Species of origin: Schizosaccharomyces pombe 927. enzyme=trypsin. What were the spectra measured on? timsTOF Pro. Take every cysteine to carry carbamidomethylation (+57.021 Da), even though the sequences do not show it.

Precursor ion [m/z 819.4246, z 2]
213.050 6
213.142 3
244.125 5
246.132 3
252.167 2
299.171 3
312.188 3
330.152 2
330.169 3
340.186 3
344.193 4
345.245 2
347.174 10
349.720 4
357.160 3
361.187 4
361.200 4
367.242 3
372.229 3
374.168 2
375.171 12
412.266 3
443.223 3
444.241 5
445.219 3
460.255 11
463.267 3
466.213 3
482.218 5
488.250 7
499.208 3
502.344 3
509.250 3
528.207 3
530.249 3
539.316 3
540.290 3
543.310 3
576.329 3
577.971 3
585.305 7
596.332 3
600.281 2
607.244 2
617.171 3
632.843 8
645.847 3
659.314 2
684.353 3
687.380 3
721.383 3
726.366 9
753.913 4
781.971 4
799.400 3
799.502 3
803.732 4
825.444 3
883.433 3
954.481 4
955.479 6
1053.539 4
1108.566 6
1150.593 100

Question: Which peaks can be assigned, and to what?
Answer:
- 244.13: b3
- 344.19: y3-NH3
- 347.17: a4
- 357.16: b4-H2O
- 375.17: b4
- 488.25: b5
- 585.31: b6
- 726.37: y6
- 825.44: y7
- 954.48: y8
- 1053.54: y9
- 1150.59: y10

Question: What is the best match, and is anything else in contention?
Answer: VGSMLPVEVFSMSVR [99%]